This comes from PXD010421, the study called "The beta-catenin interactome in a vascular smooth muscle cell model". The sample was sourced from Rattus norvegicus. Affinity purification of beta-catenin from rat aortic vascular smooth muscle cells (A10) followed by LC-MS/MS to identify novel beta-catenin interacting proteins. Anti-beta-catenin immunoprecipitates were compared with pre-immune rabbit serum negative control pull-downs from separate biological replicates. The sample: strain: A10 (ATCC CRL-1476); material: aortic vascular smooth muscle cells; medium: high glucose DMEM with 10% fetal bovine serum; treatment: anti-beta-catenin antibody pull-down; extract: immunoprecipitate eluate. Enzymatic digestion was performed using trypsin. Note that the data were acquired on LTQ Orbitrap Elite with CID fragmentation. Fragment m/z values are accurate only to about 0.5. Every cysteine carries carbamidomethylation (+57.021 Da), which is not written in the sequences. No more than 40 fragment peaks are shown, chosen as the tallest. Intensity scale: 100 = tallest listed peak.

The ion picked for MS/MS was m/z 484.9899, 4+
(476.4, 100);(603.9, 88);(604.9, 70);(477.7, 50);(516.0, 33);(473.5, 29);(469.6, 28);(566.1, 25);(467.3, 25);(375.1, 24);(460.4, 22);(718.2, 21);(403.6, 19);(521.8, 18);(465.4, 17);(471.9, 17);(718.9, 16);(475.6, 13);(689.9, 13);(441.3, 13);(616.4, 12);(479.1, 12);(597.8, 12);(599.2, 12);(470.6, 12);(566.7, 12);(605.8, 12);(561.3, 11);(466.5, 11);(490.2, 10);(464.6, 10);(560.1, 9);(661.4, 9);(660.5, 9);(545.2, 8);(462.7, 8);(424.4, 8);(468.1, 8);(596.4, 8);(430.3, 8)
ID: KLFIGGLSFETTDDSLR + a potassium ion in place of a proton (+37.956 Da) (site open) (prob. 90%)
Measured neutral mass: 1935.930 Da
Annotated peaks: 375.1 -> y3, 490.2 -> y4, 561.3 -> y9++, 661.4 -> y11++, 689.9 -> y12++, 718.2 -> y13++, 616.4 -> b6 or b11++